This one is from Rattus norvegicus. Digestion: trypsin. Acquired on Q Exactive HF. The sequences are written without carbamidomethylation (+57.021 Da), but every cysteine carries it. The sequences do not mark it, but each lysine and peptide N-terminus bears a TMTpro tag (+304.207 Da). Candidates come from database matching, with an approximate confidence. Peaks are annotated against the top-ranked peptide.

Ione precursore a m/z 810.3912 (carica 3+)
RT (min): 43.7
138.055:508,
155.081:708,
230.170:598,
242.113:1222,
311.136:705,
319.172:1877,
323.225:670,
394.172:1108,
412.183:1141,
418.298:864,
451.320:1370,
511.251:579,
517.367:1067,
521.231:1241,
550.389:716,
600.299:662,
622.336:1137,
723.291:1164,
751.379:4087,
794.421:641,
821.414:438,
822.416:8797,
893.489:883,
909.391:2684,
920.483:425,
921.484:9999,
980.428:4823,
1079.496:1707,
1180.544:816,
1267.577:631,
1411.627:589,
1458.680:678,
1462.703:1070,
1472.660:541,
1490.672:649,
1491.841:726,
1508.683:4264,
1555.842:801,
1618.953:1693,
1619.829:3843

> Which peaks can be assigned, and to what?
319.17 = y3, 521.23 = y5, 723.29 = y7, 909.39 = y9, 980.43 = y10, 1079.50 = y11, 1180.54 = y12, 1267.58 = y13, 1411.63 = y15, 1508.68 = y16, 622.34 = b3, 751.38 = b4, 822.42 = b5, 921.48 = b6, 1490.67 = y16-H2O, 794.42 = a5, 893.49 = a6, 155.08 = internal PG, 242.11 = internal PGS

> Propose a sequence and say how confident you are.
STEEAVPGSSTVAVSSDSDGSR (99%)

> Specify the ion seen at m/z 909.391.
That's y9 at m/z 909.391, in other words the last 9 residues (VSSDSDGSR), charge 1+.

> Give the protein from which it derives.
E1A-binding protein p400 (Ep400, A0A0G2JU09), residues 2119 to 2140.

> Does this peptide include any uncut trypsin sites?
None.

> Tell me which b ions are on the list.
b3, b4, b5 and b6.